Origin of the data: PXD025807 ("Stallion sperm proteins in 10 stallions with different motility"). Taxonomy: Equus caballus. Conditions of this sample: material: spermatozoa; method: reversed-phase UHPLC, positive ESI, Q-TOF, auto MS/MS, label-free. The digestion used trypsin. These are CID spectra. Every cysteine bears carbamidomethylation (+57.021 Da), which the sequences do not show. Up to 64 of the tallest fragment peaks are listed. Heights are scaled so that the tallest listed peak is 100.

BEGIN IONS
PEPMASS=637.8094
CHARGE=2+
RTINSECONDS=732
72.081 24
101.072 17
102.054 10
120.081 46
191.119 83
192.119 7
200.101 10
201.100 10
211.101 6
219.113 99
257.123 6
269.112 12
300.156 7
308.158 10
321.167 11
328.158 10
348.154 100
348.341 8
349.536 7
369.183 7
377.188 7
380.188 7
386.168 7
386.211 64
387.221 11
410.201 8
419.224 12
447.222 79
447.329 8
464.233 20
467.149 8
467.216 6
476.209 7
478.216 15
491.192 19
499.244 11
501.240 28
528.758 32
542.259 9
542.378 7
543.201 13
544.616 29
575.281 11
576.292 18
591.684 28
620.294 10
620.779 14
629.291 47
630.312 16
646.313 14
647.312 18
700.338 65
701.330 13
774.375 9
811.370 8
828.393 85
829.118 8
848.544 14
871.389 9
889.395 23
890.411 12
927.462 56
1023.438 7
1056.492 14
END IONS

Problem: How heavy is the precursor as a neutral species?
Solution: Computed: 1273.604 Da. Method: (m/z − 1.00728) × 2.

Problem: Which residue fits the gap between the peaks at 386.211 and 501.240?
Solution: The gap comes to 115.029. The residue that fits is aspartate (D), residue mass 115.027.

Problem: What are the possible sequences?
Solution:
#1 AFEVQAQDPNR (0.99)

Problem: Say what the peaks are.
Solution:
386.211 y3+ +PNR
501.240 y4+ +D
629.291 y5+ +Q
700.338 y6+ +A
828.393 y7+ +Q
927.462 y8+ +V
464.233 y8++
1056.492 y9+ +E
528.758 y9++
219.113 b2+ +AF
348.154 b3+ +E
447.222 b4+ +V
575.281 b5+ +Q
646.313 b6+ +A
774.375 b7+ +Q
889.395 b8+ +D
369.183 y3-NH3+
811.370 y7-NH3+
201.100 b2-H2O+
871.389 b8-H2O+
191.119 a2+
200.101 int(QA)
328.158 int(QAQ)
72.081 Imm-V
101.072 Imm-Q
102.054 Imm-E
120.081 Imm-F

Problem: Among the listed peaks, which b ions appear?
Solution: b2, b3, b4, b5, b6, b7 and b8.

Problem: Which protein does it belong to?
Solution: Solute carrier family 2, facilitated glucose transporter member 3 (SLC2A3, A0A9L0RYT5), residues 480 to 490 (shared; other genes: 1).